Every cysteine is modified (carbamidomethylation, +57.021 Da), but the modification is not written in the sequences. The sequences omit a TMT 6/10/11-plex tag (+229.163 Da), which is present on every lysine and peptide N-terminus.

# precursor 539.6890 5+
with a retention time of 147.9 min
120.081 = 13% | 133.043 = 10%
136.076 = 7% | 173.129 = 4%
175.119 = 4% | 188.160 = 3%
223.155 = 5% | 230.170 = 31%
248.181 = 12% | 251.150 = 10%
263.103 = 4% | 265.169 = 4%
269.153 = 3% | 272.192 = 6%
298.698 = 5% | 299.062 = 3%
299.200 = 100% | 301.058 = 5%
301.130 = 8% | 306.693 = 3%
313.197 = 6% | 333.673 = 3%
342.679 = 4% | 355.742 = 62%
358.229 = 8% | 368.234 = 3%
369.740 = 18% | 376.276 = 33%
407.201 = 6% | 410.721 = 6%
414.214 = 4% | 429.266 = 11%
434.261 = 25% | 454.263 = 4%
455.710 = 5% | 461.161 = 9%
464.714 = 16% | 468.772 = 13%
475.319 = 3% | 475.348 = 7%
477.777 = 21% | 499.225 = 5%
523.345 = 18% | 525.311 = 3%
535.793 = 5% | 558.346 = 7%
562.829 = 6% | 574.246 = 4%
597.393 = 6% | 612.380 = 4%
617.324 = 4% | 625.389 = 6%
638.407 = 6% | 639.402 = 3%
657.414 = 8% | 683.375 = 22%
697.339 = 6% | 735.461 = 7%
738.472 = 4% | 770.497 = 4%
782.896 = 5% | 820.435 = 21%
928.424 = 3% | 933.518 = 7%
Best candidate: GAAM[+15.9949]IIESLGLCYHLHCFK (fairly high, 90%)
PTMs: oxidation on M4
Chemical formula: C115[13C]8H194N28[15N]2O31S3
Mass error: +7.0 ppm
Explained intensity: 34%
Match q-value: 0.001
Protein: LIM domain only protein 7 (LMO7, Q8WWI1)
Location: 1624-1642
Neutral mass: 2693.409 Da
Fragment ions: 120.081: F immonium, 133.043: C(cam) immonium, 136.076: Y immonium, 230.170: tag ion, 358.229: b2, 376.276: y1, 410.721: y4^2, 414.214: int(YHL), 429.266: b3, 461.161: int(CYH), 523.345: y2, 535.793: y6^2, 574.246: int(LCYH), 617.324: y7^2, 625.389: b5-CH4SO, 683.375: y3, 697.339: y8^2, 738.472: b6-CH4SO, 820.435: y4, 933.518: y5

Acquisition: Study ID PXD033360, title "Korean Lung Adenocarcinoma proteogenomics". organism=Homo sapiens. Enzyme: trypsin. Precursors were fragmented using HCD; instrument: Q Exactive.